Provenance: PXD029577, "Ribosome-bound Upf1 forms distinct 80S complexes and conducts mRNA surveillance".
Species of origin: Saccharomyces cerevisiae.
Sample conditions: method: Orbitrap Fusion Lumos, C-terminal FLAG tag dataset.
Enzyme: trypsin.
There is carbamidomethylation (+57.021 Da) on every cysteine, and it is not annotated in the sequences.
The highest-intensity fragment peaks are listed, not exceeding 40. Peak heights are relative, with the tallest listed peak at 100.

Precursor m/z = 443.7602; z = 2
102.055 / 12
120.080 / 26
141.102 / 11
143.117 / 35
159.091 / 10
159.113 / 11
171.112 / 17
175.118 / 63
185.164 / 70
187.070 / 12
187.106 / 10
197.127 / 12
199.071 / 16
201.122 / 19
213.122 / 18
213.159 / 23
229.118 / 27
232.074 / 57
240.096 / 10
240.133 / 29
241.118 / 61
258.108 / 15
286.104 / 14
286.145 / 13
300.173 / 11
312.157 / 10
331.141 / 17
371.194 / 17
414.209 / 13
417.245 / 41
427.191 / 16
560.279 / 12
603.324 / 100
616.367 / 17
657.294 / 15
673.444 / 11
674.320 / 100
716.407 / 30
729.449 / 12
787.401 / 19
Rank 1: GLIWLER
Probability correct: 98%
Modifications: none
Molecular formula: C42H67N11O10
Backbone bonds with an ion: 4 of 6
Source protein: Chromatin structure-remodeling complex protein RSC58 (RSC58, Q07979)
Location: 307-313
Measured neutral mass: 885.506 Da
Order not shown by the fragments: G1-L2, L5-E6
Peak annotations:
* 102.06 = Imm-E
* 143.12 = a2
* 159.09 = Imm-W
* 171.11 = b2
* 175.12 = y1
* 417.25 = y3
* 603.32 = y4
* 716.41 = y5